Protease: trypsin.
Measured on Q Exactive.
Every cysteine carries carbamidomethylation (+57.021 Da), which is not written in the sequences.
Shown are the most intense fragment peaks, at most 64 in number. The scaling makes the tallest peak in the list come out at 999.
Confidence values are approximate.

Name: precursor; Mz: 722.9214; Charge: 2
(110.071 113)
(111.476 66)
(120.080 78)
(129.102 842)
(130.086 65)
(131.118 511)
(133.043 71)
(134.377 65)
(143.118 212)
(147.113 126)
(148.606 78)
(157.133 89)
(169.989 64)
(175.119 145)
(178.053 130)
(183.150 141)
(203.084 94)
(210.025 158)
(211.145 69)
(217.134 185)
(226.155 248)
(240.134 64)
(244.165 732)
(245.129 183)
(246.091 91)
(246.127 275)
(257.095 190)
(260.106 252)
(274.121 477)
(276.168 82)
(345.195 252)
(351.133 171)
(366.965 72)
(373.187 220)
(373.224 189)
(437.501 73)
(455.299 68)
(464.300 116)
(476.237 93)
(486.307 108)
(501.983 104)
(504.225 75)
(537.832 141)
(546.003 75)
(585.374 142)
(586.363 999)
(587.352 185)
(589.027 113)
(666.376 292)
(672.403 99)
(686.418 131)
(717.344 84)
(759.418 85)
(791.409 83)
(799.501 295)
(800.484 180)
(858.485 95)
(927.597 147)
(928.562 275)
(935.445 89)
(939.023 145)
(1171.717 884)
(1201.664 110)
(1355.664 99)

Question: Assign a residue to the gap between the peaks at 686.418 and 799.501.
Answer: Measured gap 113.083 versus residue mass 113.084: a match to leucine or isoleucine (L/I).

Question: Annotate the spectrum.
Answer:
147.113,y1+
244.165,y2+
587.352,y5+
686.418,y6+
799.501,y7+
927.597,y8+
464.300,y8++
537.832,y9++
1171.717,y10+
586.363,y10++
666.376,y11++
274.121,b2+
759.418,b6+
858.485,b7+
1201.664,b10+
129.102,y1-H2O+
130.086,y1-NH3+
226.155,y2-H2O+
455.299,y8-H2O++
246.127,a2+
217.134,PF-CO internal
245.129,PF internal
276.168,FK internal
373.224,PFK internal
486.307,PFKL internal
585.374,PFKLV internal
672.403,PFKLVS internal
120.080,F immonium
133.043,C(cam) immonium

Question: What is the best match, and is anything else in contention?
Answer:
#1 LCPFKLVSQKPK: high, 99%

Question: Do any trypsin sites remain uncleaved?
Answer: The missed-cleavage count is 1, with no cut after K5.

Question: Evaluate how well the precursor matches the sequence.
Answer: Theory gives m/z 722.9209; the error is then +0.7 ppm.